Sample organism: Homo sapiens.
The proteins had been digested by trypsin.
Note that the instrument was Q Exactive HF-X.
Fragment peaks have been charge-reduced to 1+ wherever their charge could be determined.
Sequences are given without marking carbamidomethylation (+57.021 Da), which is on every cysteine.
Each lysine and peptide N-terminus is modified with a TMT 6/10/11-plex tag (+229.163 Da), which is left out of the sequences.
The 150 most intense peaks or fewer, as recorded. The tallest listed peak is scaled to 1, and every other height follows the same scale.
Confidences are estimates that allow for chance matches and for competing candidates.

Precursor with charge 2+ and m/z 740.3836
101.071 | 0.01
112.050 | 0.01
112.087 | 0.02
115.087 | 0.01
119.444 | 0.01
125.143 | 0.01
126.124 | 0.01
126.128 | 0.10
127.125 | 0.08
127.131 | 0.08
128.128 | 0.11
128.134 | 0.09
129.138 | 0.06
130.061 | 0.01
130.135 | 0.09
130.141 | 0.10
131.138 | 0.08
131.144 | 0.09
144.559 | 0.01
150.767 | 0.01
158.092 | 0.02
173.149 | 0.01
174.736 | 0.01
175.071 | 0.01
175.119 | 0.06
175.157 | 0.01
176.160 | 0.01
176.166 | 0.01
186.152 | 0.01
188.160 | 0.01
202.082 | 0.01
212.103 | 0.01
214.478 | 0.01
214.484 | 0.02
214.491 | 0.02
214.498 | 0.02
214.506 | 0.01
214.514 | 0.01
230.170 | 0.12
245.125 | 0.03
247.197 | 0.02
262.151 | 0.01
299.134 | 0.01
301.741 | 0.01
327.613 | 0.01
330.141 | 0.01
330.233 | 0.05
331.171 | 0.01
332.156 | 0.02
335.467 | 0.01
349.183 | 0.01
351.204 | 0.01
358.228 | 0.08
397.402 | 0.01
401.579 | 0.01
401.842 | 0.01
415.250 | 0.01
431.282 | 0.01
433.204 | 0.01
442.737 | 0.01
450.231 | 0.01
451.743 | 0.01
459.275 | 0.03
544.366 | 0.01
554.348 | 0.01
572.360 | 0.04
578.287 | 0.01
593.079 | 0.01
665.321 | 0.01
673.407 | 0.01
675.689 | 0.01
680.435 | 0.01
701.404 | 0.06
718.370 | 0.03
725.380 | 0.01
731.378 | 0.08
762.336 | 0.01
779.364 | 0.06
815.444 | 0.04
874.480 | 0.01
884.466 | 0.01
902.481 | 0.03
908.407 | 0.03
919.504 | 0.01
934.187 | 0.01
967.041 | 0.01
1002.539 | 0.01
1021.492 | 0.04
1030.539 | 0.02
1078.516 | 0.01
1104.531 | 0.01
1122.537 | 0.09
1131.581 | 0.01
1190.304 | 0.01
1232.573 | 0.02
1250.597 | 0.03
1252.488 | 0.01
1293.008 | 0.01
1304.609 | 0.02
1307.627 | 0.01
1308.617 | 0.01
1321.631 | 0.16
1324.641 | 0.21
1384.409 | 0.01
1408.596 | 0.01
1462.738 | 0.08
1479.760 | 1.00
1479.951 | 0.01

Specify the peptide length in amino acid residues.
Its length is 11 residues.

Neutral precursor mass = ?
1478.753 Da, found by subtracting 1.00728 from the m/z and multiplying the difference by 2.

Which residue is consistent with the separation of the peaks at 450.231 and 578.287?
The gap equals 128.056 and corresponds to glutamine (Q), which has a residue mass of 128.059.

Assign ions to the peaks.
mz,ion
175.119,y1
262.151,y2
349.183,y3
450.231,y4
578.287,y5
665.321,y6
779.364,y7
908.407,y8
1021.492,y9
1122.537,y10
358.228,b1
459.275,b2
572.360,b3
701.404,b4
815.444,b5
902.481,b6
1030.539,b7
1131.581,b8
158.092,y1-NH3
245.125,y2-NH3
331.171,y3-H2O
332.156,y3-NH3
433.204,y4-NH3
762.336,y7-NH3
1104.531,y10-H2O
554.348,b3-H2O
884.466,b6-H2O
330.233,a1
431.282,a2
544.366,a3
673.407,a4
874.480,a6
1002.539,a7
731.378,parent-H2O++
1479.760,parent
330.141,int NSQ
101.071,imm Q
112.087,imm R-NH3
230.170,intact tag
126.124,reporter ion
126.128,reporter ion
127.125,reporter ion
127.131,reporter ion
128.128,reporter ion
128.134,reporter ion
129.138,reporter ion
130.135,reporter ion
130.141,reporter ion
131.138,reporter ion
131.144,reporter ion

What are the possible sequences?
QTLENSQTSSR 0.99